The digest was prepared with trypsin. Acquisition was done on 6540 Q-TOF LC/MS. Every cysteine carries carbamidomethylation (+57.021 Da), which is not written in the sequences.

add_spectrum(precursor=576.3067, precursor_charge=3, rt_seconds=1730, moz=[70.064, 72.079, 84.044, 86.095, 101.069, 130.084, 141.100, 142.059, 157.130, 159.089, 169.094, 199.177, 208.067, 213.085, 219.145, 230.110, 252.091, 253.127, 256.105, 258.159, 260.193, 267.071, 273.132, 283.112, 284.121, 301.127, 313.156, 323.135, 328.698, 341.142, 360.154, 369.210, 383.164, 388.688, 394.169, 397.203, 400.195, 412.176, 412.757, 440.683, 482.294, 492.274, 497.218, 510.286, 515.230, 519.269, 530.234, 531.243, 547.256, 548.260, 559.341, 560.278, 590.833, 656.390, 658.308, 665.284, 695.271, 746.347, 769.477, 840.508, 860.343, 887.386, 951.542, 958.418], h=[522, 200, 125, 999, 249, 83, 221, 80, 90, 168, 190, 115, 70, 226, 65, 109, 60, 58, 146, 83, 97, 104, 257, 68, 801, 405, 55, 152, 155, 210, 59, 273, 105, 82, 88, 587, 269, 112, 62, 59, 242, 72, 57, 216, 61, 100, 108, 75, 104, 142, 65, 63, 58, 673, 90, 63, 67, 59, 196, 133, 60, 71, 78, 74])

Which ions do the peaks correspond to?
y2 +IK (260.193); y5 +ADL (559.341); y6 +P (656.390); y6^2+ (328.698); y7 +L (769.477); y8 +A (840.508); y11^2+ +PDQ (590.833); b2 +NW (301.127); b3 +V (400.195); b4 +F (547.256); b7 +PDQ (887.386); b8 +A (958.418); y1-NH3 (130.084); y9-NH3 (951.542); b2-H2O (283.112); b3-NH3 (383.164); b4-NH3 (530.234); a2 (273.132); a4 (519.269); int(PA-CO) (141.100); int(PA) (169.094); int(PD) (213.085); int(PAD) (284.121); int(PDQ) (341.142); int(FPD) (360.154); int(LPAD) (397.203); int(PDQA) (412.176); int(PADLI) (510.286); Imm-P (70.064); Imm-V (72.079); Imm-Q-NH3 (84.044); Imm-L/I (86.095); Imm-Q (101.069); Imm-W (159.089); b4-NH3 M+1 (531.243)

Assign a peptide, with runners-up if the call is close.
1) NWVFPDQALPADLIK (prob. 99%)